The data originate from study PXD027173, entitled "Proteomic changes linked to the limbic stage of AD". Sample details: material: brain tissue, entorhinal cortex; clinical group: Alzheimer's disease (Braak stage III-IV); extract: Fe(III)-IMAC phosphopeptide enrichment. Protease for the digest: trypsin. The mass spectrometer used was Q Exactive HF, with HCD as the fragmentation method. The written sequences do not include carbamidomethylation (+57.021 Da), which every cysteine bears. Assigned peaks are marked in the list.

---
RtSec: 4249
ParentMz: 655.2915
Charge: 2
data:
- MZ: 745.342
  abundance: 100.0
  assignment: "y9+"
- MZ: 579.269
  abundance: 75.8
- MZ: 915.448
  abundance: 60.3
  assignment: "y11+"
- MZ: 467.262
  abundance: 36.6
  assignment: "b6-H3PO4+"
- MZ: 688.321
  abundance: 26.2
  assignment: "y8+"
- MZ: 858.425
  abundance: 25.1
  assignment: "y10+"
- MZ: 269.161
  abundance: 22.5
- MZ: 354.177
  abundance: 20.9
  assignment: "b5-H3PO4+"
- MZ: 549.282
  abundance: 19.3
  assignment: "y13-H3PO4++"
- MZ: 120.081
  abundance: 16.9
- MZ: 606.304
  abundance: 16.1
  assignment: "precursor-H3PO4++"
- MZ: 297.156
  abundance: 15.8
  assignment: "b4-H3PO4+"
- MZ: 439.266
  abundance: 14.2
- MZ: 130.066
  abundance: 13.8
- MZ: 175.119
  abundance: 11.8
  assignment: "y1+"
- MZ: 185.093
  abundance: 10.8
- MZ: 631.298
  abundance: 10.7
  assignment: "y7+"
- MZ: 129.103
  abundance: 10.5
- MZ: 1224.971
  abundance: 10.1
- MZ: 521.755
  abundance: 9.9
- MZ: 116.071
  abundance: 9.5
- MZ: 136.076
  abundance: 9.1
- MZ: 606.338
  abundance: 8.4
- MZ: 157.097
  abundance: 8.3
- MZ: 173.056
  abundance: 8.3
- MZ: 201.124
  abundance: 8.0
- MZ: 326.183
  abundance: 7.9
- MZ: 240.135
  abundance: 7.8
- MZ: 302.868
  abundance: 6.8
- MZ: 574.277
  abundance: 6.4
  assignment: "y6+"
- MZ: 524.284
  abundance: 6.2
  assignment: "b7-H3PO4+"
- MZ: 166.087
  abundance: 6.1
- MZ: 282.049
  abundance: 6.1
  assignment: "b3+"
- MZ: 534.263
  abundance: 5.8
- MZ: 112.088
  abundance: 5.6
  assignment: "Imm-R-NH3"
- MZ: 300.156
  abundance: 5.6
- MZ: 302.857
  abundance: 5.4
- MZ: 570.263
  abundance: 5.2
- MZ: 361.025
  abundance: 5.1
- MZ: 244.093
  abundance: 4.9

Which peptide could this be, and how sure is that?
GGS(+79.97)LGLGGGGGMGPR, probability 99%

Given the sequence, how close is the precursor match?
Calculated m/z 655.2896 implies an error of +2.9 ppm.

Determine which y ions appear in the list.
y1, y6, y7, y8, y9, y10 and y11.